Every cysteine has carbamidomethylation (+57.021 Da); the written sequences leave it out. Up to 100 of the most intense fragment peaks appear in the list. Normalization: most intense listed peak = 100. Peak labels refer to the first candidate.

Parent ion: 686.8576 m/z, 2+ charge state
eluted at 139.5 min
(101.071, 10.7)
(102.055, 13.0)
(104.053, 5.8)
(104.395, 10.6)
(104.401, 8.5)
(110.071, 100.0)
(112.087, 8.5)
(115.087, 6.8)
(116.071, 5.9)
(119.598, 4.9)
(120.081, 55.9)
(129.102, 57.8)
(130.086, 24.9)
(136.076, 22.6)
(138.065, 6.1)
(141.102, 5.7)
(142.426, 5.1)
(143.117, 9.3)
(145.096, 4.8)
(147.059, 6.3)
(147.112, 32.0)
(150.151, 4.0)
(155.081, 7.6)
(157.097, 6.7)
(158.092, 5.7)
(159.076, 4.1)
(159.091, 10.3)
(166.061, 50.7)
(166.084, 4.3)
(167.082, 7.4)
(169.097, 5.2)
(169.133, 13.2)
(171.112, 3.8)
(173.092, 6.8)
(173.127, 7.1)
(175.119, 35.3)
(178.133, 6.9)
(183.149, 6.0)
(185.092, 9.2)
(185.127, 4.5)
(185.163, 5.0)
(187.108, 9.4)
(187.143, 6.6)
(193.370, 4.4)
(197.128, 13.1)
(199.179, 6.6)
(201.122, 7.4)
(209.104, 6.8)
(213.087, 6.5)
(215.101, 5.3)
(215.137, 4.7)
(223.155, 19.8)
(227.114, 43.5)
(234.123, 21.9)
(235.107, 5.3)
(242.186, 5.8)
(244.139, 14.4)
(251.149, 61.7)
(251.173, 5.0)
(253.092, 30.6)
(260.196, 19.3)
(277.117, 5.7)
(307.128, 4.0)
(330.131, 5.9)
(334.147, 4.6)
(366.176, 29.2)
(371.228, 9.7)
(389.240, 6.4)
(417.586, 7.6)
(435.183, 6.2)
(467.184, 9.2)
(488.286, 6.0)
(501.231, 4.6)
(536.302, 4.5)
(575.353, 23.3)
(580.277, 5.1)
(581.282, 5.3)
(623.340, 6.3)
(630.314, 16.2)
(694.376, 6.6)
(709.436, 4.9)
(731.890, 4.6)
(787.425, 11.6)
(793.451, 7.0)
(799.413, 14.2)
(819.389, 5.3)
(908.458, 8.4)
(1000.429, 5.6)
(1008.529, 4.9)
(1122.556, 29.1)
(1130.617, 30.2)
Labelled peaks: y(1) +K at 147.112 | y(2) +L at 260.196 | y(3) +E at 389.240 | y(4) +F at 536.302 | y(5) +S at 623.340 | y(6) +A at 694.376 | y(7) +V at 793.451 | y(8) +D at 908.458 | y(10) +DV at 1122.556 | y(11)++ +H at 630.314 | b(2) +IH at 251.149 | b(3) +D at 366.176 | b(5) +VD at 580.277 | y(1)-H2O at 129.102 | y(1)-NH3 at 130.086 | y(2)-H2O at 242.186 | y(3)-H2O at 371.228 | b(8)-H2O at 819.389 | a(2) at 223.155 | DVD internal at 330.131 | ASFE internal at 435.183 | HDVD internal at 467.184 | imm(E) at 102.055 | imm(H) at 110.071 | imm(F) at 120.081
Putative peptide: IHDVDVASFELK
Reliability: 0.99
PTMs: none; Theoretical neutral mass: 1371.7034 Da; Matched intensity: 45%; Residues the ladder does not order: none

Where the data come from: The sample derives from Bordetella bronchiseptica. Conditions of this sample: material: cells; medium: Stainer-Scholte medium. The protease here was trypsin. Instrument of acquisition: Q Exactive.